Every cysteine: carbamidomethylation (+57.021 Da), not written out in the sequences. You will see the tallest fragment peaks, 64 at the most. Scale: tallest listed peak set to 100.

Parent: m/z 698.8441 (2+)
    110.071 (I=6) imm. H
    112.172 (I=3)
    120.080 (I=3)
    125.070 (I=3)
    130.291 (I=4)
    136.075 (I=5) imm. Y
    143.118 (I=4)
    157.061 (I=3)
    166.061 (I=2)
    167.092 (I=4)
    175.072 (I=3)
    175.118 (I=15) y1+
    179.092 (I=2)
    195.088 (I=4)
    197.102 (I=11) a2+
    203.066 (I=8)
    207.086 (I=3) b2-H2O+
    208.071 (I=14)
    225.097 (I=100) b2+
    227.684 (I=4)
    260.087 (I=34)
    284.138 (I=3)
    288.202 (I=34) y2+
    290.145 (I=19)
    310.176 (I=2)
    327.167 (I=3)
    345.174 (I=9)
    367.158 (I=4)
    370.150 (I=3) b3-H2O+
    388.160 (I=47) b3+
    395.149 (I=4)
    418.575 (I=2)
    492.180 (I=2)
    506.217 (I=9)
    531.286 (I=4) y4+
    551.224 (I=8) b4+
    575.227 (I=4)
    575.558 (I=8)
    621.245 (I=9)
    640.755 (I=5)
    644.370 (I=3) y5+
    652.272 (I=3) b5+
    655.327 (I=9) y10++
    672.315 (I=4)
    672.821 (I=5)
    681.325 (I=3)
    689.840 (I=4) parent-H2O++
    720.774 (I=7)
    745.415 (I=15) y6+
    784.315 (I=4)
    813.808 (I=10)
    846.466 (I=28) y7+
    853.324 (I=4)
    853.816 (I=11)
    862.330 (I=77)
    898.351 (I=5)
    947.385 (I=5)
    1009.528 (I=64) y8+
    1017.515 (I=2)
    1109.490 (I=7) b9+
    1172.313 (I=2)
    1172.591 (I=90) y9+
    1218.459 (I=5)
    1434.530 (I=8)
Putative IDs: {"SHYYTTIQDLR": "99%"}
Mods: none
Formula: C62H93N17O20
Calculated monoisotopic mass: 1395.6783 Da
Intensity explained: 58%
Bond coverage: 9 of 10
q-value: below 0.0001
Protein match: Keratin, type I cytoskeletal 19 (KRT19, P08727)
Location: 128-138
Neutral mass: 1395.674 Da
Peptide ends: one end was not made by the enzyme
Order not shown by the fragments: Q8-D9

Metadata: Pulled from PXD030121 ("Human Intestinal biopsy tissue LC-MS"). The specimen is from Homo sapiens. Sample conditions: material: colon biopsy tissue; clinical group: severe ulcerative colitis; treatment: none (no infliximab history). Digestion enzyme: trypsin. The mass spectrometer used was Orbitrap Exploris 480, with HCD as the fragmentation method.